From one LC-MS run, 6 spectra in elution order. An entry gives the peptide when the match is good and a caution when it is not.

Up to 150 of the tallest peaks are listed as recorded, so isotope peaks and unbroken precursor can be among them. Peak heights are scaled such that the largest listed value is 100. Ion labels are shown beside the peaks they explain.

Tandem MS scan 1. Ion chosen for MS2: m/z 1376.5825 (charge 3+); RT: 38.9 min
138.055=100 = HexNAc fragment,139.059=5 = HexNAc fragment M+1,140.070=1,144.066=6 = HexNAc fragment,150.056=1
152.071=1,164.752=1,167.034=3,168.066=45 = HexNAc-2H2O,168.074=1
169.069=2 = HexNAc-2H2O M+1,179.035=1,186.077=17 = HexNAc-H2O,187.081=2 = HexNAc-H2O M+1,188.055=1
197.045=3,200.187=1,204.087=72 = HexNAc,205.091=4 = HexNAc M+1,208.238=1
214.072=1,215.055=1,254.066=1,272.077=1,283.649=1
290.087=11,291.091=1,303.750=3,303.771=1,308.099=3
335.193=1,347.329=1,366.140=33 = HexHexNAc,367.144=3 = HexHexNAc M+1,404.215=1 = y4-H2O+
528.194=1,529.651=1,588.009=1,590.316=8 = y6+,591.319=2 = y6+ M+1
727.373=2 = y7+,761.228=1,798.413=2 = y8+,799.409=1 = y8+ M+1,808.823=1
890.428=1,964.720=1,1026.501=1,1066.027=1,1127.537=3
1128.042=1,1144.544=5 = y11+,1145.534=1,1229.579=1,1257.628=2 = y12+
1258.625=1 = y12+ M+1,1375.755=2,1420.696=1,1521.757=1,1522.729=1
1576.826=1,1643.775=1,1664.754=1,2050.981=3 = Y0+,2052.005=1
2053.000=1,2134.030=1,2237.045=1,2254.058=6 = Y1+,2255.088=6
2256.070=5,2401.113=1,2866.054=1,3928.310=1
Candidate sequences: {"SSLNQTYIC[+57.0215]SVAHPASSTK carrying about 2077 Da of N-glycan of unsettled composition": "90%"}

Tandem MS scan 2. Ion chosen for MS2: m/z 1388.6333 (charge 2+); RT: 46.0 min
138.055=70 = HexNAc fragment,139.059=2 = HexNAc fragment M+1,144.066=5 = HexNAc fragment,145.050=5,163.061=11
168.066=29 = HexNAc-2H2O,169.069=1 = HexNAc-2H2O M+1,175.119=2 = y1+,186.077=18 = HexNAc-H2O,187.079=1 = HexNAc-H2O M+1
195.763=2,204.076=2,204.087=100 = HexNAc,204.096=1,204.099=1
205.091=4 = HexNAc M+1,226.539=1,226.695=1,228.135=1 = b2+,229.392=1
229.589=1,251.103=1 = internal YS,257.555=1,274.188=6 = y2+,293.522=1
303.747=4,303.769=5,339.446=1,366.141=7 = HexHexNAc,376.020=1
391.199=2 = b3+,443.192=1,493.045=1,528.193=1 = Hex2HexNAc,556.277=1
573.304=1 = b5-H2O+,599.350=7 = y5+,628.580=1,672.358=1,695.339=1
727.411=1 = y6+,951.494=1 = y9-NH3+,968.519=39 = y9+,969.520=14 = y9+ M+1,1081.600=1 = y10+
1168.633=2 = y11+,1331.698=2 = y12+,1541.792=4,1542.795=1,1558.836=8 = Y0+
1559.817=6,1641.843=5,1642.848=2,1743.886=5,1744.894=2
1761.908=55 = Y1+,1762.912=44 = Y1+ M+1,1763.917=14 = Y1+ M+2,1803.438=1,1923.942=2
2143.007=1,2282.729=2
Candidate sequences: {"LN[+1216.4229]YSLPSGQPVEVR at M+1": "90%"}
Modifications: an N-glycan of composition HexNAc2Hex5 on N2

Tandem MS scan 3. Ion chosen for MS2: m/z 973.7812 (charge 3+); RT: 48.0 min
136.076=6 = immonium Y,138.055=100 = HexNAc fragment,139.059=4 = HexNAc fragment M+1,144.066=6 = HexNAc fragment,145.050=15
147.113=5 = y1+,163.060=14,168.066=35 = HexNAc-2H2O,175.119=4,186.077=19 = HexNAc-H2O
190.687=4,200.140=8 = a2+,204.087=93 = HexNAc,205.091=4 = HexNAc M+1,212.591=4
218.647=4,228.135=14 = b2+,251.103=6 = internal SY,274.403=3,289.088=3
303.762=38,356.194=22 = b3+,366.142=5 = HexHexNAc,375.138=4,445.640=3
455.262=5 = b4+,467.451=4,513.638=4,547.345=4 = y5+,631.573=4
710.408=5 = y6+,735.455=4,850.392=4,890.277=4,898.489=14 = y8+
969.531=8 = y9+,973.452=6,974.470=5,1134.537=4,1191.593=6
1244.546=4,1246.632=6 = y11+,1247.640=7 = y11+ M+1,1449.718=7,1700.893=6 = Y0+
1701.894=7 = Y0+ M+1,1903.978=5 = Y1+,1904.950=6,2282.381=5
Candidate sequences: {"NLQVYN[+1216.4229]ATSYSLTVK at M+2": "90%"}
Modifications: an N-glycan of composition HexNAc2Hex5 on N6

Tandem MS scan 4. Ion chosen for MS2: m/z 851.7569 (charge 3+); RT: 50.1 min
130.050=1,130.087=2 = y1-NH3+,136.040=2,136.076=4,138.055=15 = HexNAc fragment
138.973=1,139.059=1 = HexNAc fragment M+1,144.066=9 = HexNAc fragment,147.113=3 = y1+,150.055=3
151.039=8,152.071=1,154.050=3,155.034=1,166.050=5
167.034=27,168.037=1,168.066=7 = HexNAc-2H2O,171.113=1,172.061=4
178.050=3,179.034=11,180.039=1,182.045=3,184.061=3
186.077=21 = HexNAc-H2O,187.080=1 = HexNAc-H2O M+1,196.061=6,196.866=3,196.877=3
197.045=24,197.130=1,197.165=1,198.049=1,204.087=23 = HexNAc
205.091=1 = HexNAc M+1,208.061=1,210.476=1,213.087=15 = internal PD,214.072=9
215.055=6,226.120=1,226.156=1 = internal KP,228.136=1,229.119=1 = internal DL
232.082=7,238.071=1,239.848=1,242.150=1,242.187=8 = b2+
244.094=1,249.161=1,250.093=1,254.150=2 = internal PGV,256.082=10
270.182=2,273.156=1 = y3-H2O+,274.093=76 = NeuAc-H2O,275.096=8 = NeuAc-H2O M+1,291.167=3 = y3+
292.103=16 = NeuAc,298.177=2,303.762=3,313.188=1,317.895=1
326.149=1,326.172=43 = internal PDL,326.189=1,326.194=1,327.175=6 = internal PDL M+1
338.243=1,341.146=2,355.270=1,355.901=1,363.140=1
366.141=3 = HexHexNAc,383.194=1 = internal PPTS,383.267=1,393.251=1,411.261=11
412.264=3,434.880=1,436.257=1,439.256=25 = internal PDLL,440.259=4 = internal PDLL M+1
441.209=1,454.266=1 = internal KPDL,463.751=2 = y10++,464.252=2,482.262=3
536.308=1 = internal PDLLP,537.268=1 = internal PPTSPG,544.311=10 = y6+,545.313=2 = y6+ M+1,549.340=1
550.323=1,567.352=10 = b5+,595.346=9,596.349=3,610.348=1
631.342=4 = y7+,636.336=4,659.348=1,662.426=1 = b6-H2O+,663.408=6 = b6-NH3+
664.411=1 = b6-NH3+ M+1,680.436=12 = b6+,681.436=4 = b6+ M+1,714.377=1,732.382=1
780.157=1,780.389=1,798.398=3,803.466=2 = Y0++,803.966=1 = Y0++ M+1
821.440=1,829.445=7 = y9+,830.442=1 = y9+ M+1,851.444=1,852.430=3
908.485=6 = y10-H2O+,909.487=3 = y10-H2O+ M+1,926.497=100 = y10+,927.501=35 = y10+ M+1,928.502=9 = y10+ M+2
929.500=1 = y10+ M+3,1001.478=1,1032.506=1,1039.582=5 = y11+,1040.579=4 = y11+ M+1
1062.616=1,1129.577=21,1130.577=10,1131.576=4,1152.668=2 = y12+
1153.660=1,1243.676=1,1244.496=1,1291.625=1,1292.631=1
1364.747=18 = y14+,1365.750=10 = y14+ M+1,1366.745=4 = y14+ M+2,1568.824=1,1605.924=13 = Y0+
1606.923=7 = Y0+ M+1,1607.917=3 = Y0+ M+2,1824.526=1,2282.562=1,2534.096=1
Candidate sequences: {"LKPDLLPPTSPGVGSK plus O-linked sugar of composition HexNAc1Hex1NeuAc2 (+947.323 Da), site not determined": "90%"}

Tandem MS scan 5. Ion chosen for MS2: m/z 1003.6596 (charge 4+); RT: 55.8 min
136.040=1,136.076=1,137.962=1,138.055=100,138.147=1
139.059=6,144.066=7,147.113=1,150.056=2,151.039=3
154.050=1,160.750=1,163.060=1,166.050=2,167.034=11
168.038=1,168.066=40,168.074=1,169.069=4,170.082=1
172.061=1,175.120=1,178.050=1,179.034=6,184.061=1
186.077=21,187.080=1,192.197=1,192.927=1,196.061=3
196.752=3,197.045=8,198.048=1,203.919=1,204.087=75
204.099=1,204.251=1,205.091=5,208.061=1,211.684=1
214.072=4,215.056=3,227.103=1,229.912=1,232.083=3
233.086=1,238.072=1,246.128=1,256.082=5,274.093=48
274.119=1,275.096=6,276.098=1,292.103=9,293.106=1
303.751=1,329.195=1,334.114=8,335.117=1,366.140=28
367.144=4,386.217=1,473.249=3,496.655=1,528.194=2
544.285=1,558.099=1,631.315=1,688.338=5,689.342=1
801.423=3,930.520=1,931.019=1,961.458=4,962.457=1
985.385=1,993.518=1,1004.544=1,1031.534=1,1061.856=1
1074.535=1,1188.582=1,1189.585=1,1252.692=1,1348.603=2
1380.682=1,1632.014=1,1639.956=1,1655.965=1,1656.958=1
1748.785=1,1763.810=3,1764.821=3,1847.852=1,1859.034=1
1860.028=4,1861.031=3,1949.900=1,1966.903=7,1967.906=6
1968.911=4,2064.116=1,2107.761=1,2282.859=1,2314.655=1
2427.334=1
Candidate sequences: unknown

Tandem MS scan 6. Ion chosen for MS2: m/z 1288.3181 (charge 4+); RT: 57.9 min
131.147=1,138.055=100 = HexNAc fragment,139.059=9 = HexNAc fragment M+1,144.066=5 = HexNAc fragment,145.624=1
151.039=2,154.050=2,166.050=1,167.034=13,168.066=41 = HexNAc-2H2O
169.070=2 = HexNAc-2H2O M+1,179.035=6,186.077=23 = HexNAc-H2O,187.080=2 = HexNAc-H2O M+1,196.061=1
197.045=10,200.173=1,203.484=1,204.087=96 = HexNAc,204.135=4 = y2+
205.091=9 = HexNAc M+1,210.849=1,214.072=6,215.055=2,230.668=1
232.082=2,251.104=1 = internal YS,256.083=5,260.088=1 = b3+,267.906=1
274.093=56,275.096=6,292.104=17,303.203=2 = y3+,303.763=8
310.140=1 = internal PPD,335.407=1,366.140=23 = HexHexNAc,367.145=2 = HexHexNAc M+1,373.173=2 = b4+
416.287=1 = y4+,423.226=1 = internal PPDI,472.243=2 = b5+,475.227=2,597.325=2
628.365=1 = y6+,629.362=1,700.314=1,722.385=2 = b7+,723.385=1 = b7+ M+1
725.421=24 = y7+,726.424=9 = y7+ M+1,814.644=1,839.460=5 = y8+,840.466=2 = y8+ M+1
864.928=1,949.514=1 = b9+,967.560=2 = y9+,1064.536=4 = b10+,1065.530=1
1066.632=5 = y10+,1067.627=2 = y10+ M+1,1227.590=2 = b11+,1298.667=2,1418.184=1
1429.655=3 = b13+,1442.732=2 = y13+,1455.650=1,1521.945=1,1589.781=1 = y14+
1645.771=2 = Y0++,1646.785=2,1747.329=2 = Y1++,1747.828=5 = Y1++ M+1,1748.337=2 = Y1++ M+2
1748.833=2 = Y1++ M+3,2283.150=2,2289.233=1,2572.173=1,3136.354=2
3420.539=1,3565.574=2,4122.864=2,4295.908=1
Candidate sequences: {"DGSIVIHNLDYSDNGTFTC[+57.0215]DVKNPPDIVGK, glycosylated (about 1858 Da of glycan, composition uncertain), taking the precursor as the M+2 isotope peak": "90%"}

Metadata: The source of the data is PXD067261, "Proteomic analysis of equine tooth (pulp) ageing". In terms of species, the sample is from Equus caballus. Conditions of this sample: material: dental pulp of cheek tooth; extract: guanidine hydrochloride extract. Proteins were digested with trypsin. Instrument = Q Exactive HF.